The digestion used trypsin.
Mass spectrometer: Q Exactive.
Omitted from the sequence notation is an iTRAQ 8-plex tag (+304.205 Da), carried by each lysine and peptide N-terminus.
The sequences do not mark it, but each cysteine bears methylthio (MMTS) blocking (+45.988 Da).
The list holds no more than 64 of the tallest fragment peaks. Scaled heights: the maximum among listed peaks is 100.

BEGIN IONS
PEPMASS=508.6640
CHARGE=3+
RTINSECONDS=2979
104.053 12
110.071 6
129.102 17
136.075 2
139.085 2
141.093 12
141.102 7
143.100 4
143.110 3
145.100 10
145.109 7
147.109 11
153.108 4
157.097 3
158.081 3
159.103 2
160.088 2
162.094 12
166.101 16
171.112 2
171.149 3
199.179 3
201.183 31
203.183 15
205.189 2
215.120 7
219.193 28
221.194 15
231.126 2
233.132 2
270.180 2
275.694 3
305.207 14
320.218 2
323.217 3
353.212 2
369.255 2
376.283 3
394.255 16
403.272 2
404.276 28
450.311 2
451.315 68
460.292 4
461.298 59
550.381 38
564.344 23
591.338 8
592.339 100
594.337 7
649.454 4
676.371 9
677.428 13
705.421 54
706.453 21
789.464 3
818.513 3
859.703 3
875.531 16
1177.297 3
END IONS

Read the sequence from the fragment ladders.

The precursor ion at m/z 508.6640 carries charge 3+, so its neutral mass is 1522.970 Da.

y-ion ladder, read starting at the C-terminus, from H2O plus a proton (19.018):
y1 451.315: +432.297 = K(+304.21)
y2 550.381: +99.066 = V
y3 649.454: +99.073 = V
MH+ - last y ion: 874.52 = a gap (residues unknown)

Here is the b series, read from the N-terminus and starting from a proton (1.007):
b1 404.276: +403.269 = V with the terminal +304.21
b2 461.298: +57.022 = G
b3 592.339: +131.041 = M
b4 705.421: +113.082 = L/I
b5 818.513: +113.092 = L/I
b6 875.531: +57.018 = G
MH+ less water exceeds the last b ion by 630.44, corresponding to a gap (residues unknown)

The spectrum matches VGMIIGVVK, whose calculated mass is 1522.973 Da. Caveat: nothing in these steps tells L from I.

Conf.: very strong
Ion assignments:
592.339  b3
451.315  y1
461.298  b2
705.421  b4
550.381  y2
404.276  b1
564.344  a3
129.102  int GV-CO
875.531  b6
677.428  a4
104.053  imm M
649.454  y3
818.513  b5
157.097  int GV
376.283  a1
275.694  y2 2+
171.112  int IG
270.180  int IGV